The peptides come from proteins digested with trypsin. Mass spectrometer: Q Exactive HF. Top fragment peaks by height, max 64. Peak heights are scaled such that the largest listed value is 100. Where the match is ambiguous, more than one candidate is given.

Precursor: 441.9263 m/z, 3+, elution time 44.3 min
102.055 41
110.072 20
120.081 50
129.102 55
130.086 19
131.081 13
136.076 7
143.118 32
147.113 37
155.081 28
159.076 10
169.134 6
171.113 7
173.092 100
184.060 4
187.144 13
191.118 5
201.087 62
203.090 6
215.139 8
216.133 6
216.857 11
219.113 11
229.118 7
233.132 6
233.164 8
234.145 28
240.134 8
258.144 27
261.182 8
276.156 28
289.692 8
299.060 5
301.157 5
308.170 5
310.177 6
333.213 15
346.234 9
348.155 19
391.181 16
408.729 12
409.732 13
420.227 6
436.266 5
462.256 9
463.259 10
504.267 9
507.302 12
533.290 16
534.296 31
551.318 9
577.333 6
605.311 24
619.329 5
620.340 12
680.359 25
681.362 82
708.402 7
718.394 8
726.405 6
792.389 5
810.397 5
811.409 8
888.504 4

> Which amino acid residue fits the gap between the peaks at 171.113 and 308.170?
A difference of 137.057 is observed; it matches histidine (H), residue mass 137.059.

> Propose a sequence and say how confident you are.
AVHKAVLTIDEK
Posterior probability: 0.99

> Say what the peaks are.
[(102.055, "imm E"), (110.072, "imm H"), (129.102, "y1-H2O"), (130.086, "y1-NH3"), (143.118, "a2"), (147.113, "y1"), (171.113, "b2"), (258.144, "y2-H2O"), (276.156, "y2"), (308.170, "b3"), (391.181, "y3"), (436.266, "b4"), (504.267, "y4"), (507.302, "b5"), (577.333, "y10^2"), (605.311, "y5"), (718.394, "y6"), (888.504, "y8")]

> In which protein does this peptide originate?
Alpha-1-antitrypsin (SERPINA1, P01009), residues 356 to 367.

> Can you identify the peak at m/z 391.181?
m/z 391.181 = y3; the last 3 residues (DEK), charge 1+.